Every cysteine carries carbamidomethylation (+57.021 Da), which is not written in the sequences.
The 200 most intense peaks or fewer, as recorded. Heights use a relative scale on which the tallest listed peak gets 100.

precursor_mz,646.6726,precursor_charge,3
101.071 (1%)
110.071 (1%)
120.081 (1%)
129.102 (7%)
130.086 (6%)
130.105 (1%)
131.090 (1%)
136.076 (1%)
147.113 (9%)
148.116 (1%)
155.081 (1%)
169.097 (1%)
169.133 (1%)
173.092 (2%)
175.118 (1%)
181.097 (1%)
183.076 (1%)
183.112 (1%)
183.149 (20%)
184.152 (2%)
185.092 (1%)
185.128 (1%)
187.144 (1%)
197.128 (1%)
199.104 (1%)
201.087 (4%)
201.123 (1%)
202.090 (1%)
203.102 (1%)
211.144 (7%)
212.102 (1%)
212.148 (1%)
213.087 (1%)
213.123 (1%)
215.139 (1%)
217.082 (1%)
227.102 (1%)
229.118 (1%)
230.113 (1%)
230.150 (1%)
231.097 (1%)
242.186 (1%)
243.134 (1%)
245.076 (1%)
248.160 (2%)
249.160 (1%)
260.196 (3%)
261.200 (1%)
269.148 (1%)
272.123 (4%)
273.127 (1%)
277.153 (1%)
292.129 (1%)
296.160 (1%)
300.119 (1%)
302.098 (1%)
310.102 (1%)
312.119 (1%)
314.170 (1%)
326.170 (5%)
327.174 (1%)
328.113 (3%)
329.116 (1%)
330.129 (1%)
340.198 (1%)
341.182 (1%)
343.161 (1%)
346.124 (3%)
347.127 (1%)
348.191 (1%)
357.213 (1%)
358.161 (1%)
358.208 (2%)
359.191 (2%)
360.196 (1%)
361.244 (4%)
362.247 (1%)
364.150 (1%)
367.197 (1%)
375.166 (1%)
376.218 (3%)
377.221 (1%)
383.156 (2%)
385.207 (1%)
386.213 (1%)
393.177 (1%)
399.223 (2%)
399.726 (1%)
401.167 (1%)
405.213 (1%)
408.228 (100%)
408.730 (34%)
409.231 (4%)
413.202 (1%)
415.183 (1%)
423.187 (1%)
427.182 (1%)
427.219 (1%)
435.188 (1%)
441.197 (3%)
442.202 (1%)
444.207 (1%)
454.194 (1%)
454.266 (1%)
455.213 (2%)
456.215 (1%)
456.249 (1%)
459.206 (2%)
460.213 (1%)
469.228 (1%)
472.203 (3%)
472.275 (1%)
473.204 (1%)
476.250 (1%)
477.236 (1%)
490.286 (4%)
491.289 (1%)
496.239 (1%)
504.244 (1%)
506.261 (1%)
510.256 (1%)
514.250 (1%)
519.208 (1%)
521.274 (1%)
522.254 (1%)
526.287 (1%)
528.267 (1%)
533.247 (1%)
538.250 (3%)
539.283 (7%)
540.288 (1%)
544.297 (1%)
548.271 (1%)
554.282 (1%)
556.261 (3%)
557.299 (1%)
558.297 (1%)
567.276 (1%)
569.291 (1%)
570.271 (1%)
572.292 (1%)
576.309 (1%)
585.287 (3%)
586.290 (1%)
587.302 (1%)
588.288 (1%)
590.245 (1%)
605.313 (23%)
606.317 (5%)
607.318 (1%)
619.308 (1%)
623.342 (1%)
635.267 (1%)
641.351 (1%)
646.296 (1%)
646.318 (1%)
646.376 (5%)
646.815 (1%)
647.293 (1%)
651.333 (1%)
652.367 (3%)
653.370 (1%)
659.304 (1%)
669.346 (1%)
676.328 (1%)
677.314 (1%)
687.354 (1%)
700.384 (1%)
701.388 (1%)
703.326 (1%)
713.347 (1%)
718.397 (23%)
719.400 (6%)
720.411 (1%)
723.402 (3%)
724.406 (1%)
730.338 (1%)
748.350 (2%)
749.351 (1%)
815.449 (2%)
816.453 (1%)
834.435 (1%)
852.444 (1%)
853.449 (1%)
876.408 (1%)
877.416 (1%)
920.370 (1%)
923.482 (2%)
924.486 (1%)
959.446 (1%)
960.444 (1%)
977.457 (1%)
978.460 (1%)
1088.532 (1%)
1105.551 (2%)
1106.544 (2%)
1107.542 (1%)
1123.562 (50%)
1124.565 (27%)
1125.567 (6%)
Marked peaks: y1 147.113, y2 248.160, y3 376.218, y4 539.283, y5 652.367, y6 723.402, y7 852.444, y8 923.482, y10 1123.562, y1-H2O 129.102, y1-NH3 130.086, y2-H2O 230.150, y3-H2O 358.208, y3-NH3 359.191, y4-H2O 521.274, y4-NH3 522.254, y7-H2O 834.435, y10-H2O 1105.551, y10-NH3 1106.544, AE-CO internal 173.092, AE-H2O internal 183.076, IA internal 185.128, AE internal 201.087, QT-H2O internal 212.102, QT internal 230.113, LY-CO internal 249.160, AEA internal 272.123, LY internal 277.153, YQ internal 292.129, EAL-H2O internal 296.160, EAE-H2O internal 312.119, EAL internal 314.170, EAE internal 330.129, ALY internal 348.191, YQT-H2O internal 375.166, AEAL internal 385.207, YQT internal 393.177, AEAE internal 401.167, LYQ internal 405.213, ALYQ internal 476.250, EALY internal 477.236, LYQT internal 506.261, immonium Q 101.071, immonium Y 136.076, y1-H2O 13C 130.105, y1-NH3 13C 131.090, y1 13C 148.116, AE internal 13C 202.090, AEA internal 13C 273.127, y3-NH3 13C 360.196, y3 13C 377.221, AEAL internal 13C 386.213, y4 13C 540.288, y5 13C 653.370, y6 13C 724.406, y7 13C 853.449, y8 13C 924.486, y10-NH3 13C 1107.542, y10 13C 1124.565, y10 13C2 1125.567
Interpretation: (+43.01)-EIARSSKAEAEALYQTK, probability 90%
Modifications: carbamylation on the N-terminus; Chemical formula: C82H136N24O30; Calculated monoisotopic mass: 1936.9854 Da; Mass error: +5.4 ppm; Matched intensity: 33%; Cleavages seen: 9 of 16; Source protein: Keratin, type II cytoskeletal 78 (KRT78, Q8N1N4); Residues: 291-307; Protein's organism: Homo sapiens; Order not shown by the fragments: E1-K7, A8-E9

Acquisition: Organism: Homo sapiens. These are HCD spectra.